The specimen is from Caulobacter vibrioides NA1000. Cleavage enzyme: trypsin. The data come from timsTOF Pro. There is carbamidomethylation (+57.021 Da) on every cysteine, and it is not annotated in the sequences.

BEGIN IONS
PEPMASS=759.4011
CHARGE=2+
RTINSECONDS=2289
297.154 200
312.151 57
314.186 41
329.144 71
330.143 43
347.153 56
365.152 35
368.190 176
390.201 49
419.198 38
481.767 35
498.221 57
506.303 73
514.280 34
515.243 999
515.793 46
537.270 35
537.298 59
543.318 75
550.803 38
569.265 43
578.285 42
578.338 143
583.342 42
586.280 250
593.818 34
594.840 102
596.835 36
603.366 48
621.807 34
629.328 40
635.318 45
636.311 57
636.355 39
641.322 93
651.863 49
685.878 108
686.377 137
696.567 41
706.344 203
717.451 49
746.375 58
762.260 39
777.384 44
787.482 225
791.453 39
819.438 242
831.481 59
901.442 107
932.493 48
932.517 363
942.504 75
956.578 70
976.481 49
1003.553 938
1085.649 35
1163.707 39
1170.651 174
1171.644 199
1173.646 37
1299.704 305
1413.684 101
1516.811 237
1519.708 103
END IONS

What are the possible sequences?
TDPAIHALLAPAQAE
Conf.: 99%
Not ruled out: none found

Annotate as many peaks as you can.
297.154: internal PAQ
329.144: y3-18
347.153: y3
368.190: internal APAQ
498.221: y5-17
515.243: y5
550.803: b11^2
569.265: y6-17
586.280: y6
635.318: b6
685.878: b14^2
686.377: b14^2 iso1
706.344: b7
819.438: b8
932.517: b9
1003.553: b10
1171.644: b12
1299.704: b13

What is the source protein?
AcrR-family transcriptional regulator (CCNA_03453, A0A0H3CD48), residues 120 to 134.

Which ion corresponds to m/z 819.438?
m/z: 819.438 | Ion: b8 | Description: the first 8 residues (TDPAIHAL), charge 1+